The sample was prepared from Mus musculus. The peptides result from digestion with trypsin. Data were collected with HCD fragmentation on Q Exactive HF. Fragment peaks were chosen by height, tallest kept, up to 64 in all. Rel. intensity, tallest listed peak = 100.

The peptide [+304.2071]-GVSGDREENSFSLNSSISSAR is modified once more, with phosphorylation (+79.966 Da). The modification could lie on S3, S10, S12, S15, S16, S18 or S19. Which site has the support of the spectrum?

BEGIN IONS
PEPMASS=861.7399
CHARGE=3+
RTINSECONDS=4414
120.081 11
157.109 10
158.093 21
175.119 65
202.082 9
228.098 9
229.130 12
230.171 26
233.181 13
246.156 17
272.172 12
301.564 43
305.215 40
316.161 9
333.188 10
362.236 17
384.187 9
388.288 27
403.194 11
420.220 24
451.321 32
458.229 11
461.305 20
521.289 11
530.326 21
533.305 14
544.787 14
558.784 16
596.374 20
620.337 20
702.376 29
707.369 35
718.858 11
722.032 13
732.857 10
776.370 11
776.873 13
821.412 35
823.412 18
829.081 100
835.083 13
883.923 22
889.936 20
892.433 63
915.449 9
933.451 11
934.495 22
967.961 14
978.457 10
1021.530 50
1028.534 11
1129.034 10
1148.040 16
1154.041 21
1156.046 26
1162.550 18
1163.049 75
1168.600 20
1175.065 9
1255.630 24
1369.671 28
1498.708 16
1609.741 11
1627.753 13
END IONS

A fit to y16^2 at 892.433, y12 at 1255.630 and y13 at 1369.671 is obtained with S3 and not with S10. Supporting ion data: y16^2 at 892.433, y10 at 1021.530 and y13 at 1369.671. Fit: S3, not S12. With the modification on S3 there is a fit to y7 at 707.369, y16^2 at 892.433 and y10 at 1021.530; with it on S15 there is not. [+304.2071]-GVS[+79.9663]GDREENSFSLNSSISSAR, with S3 as the site.

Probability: 99%
Fragment ions:
  120.08 imm(F)
  157.11 y1-18
  158.09 y1-17
  175.12 y1
  202.08 internal-NS
  229.13 y2-17
  246.16 y2
  305.22 cleaved tag
  316.16 y3-17
  333.19 y3
  362.24 b1
  403.19 y4-17
  420.22 y4
  461.31 b2
  530.33 b3-98
  533.31 y5
  558.78 b8-98^2
  620.34 y6
  702.38 b5-98
  707.37 y7
  732.86 b11-98^2
  776.37 b12-98^2
  776.87 b12-98^2 iso1
  821.41 y8
  829.08 prec-98^3
  883.92 y16-17^2
  889.94 b14-98^2
  892.43 y16^2
  933.45 b15-98^2
  934.50 y9
  978.46 y18^2
  1021.53 y10
  1168.60 y11
  1255.63 y12
  1369.67 y13
  1498.71 y14
  1609.74 y15-18
  1627.75 y15